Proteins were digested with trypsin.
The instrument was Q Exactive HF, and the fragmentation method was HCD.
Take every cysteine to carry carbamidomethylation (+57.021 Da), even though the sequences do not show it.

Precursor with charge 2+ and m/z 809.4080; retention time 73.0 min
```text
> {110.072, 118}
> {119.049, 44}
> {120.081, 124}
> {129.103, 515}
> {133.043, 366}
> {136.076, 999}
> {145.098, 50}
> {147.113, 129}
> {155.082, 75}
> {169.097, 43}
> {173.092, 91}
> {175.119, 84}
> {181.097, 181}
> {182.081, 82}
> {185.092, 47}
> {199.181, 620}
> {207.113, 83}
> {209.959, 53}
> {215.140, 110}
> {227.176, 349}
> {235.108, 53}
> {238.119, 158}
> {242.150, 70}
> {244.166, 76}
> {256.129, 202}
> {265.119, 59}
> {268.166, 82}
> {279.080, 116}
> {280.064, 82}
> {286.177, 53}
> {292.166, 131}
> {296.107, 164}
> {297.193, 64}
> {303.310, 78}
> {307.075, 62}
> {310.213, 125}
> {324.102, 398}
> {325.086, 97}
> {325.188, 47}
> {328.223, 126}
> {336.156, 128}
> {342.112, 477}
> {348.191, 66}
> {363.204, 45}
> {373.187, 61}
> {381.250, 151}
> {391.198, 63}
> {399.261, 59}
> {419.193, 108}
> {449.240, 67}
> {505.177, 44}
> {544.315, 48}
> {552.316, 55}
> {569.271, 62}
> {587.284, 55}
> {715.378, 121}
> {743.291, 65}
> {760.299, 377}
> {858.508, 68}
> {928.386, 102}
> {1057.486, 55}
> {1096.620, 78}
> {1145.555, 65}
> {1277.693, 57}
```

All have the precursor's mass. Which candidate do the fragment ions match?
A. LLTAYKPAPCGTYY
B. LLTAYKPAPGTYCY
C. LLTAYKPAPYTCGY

B, peptide LLTAYKPAPGTYCY. Count the b and y ions that match: 7 for A, 9 for B and 7 for C.

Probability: 0.99
Peaks accounted for:
y1 182.081
y2 342.112
y3 505.177
y6 760.299
y8 928.386
b2 227.176
b3 328.223
b4 399.261
b8 858.508
y2-H2O 324.102
b3-H2O 310.213
b4-H2O 381.250
b5-H2O 544.315
a2 199.181
internal-TA-CO 145.098
internal-PG 155.082
internal-PA 169.097
internal-TA 173.092
internal-AY-CO 207.113
internal-LT 215.140
internal-AY 235.108
internal-PGT-H2O 238.119
internal-PGT 256.129
internal-TY 265.119
internal-LTA-H2O 268.166
internal-LTA 286.177
internal-YK 292.166
internal-KPA 297.193
internal-TAY 336.156
internal-AYK 363.204
internal-PGTY 419.193
internal-LTAY 449.240
internal-PAPGTY 587.284
imm C(cam) 133.043
imm Y 136.076